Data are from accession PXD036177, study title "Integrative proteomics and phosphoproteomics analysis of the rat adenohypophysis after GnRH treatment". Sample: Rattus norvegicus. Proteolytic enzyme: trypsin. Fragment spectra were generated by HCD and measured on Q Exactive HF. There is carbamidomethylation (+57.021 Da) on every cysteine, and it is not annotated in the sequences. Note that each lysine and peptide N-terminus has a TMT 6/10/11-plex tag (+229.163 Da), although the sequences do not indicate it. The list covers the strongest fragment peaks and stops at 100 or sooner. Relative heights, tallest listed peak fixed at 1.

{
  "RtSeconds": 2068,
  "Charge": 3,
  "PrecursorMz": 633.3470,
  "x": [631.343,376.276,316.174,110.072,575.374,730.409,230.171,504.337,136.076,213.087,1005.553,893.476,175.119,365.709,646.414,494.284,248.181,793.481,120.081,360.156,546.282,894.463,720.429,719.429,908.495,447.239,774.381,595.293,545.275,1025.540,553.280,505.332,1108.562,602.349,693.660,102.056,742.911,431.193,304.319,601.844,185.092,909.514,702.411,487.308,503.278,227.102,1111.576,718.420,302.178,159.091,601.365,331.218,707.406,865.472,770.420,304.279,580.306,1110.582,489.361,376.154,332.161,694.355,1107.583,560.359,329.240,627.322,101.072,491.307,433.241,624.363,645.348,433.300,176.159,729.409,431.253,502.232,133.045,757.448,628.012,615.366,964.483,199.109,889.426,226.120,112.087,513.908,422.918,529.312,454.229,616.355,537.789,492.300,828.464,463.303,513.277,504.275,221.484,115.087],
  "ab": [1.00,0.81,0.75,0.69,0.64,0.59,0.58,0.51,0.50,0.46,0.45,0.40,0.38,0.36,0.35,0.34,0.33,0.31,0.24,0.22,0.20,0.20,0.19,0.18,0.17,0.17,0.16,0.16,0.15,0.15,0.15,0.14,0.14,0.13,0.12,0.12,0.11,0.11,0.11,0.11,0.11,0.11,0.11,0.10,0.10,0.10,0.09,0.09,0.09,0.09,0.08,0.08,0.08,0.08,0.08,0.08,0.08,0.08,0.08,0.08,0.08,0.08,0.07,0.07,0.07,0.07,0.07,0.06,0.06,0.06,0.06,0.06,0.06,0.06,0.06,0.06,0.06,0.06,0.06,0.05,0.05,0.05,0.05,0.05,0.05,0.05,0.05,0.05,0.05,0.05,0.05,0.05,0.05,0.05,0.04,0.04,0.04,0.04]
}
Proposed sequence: TYHVYPDFAAQK - 0.99
Elemental formula: C84[13C]8H134N18[15N]2O23; Error: +2.7 ppm; Matched intensity: 63%; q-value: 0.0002; Source protein: Zinc fingers and homeoboxes protein 2 (Zhx2, Q80VX4); Organism: Rattus norvegicus; Precursor neutral mass: 1897.019 Da; Residues whose order the peaks leave open: none
Fragment ions: 631.343 b3, 376.276 y1, 316.174 b3²⁺, 110.072 imm H, 575.374 y3, 730.409 b4, 230.171 whole tag, 504.337 y2, 136.076 imm Y, 213.087 internal-PD, 1005.553 y7, 893.476 b5, 365.709 b4²⁺, 646.414 y4, 494.284 b2, 793.481 y5, 120.081 imm F, 360.156 internal-PDF, 908.495 y6, 447.239 b5²⁺, 553.280 b7²⁺, 431.193 internal-PDFA, 185.092 internal-PD-CO, 702.411 a4, 487.308 y2-NH3, 503.278 y7²⁺, 331.218 b1, 376.154 internal-YPD, 694.355 y10-NH3²⁺, 101.072 imm Q, 502.232 internal-PDFAA